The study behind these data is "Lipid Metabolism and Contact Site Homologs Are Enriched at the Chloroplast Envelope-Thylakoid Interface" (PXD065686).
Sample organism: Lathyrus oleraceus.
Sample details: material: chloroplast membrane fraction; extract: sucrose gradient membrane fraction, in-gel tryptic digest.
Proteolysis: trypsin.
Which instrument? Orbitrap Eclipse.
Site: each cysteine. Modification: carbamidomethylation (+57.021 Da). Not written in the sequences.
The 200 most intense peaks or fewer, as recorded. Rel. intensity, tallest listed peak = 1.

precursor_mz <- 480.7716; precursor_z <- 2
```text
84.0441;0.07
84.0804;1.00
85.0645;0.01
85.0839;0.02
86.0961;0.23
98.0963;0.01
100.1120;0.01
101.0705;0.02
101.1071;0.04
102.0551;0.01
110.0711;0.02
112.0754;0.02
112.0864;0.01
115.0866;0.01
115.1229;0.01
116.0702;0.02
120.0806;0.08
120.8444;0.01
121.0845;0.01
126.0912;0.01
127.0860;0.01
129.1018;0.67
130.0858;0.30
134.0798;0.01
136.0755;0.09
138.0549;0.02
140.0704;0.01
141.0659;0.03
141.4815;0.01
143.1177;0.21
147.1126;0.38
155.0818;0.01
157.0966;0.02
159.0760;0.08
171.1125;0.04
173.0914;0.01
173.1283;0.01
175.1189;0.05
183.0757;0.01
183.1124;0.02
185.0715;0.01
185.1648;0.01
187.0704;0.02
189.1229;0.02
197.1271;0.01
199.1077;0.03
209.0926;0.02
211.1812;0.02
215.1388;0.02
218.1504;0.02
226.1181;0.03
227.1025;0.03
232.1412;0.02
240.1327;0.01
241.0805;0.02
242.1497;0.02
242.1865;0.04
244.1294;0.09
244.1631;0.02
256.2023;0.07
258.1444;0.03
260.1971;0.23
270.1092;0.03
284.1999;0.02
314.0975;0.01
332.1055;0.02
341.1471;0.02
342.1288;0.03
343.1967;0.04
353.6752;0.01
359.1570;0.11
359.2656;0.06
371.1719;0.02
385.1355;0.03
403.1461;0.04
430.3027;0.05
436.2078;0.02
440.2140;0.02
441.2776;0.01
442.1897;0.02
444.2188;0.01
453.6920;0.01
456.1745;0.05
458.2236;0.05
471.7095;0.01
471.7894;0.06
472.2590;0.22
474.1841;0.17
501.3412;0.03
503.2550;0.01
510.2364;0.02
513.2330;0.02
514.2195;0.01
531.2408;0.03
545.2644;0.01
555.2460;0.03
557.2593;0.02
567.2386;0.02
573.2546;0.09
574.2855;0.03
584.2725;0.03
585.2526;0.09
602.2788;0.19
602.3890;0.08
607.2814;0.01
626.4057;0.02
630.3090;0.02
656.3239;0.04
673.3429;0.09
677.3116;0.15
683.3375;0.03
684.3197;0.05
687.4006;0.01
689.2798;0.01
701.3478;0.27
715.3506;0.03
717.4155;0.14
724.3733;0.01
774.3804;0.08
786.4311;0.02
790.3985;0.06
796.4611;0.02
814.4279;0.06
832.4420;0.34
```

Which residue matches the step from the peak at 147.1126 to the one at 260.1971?
It works out to 113.0845, which fits leucine or isoleucine (L/I) (residue mass 113.0841).

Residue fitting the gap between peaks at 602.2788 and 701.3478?
Gap: 99.0690 | Match: valine (V) | Residue mass: 99.0684

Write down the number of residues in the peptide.
A total of 9 residues.

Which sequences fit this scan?
KDDTAAVLK - very high

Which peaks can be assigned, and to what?
84.0804 = Imm-K-NH3, 85.0839 = Imm-K-NH3 13C, 86.0961 = Imm-L/I, 101.1071 = a1, 129.1018 = y1-H2O, 130.0858 = y1-NH3, 143.1177 = int(AV-CO), 147.1126 = y1, 155.0818 = int(TA-H2O), 171.1125 = int(AV), 173.0914 = int(TA), 226.1181 = b2-H2O, 227.1025 = b2-NH3, 242.1497 = int(AAV), 242.1865 = y2-H2O, 244.1294 = b2, 260.1971 = y2, 341.1471 = b3-H2O, 342.1288 = b3-NH3, 343.1967 = int(TAAV), 359.1570 = b3, 359.2656 = y3, 403.1461 = int(DDTA), 430.3027 = y4, 442.1897 = b4-H2O, 472.2590 = precursor-NH3²⁺, 501.3412 = y5, 513.2330 = b5-H2O, 514.2195 = b5-NH3, 531.2408 = b5, 574.2855 = a6, 584.2725 = b6-H2O, 585.2526 = b6-NH3, 602.2788 = b6, 602.3890 = y6, 683.3375 = b7-H2O, 684.3197 = b7-NH3, 701.3478 = b7, 717.4155 = y7, 786.4311 = a8, 814.4279 = b8, 832.4420 = y8

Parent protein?
adenylate kinase (KIW84_042018, A0A9D5AS10, Pisum sativum), residues 190 to 198.

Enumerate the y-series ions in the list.
y1, y2, y3, y4, y5, y6, y7 and y8.

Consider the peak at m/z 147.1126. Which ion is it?
Ion y1 is the peak at m/z 147.1126: the last residue (K), charge 1+.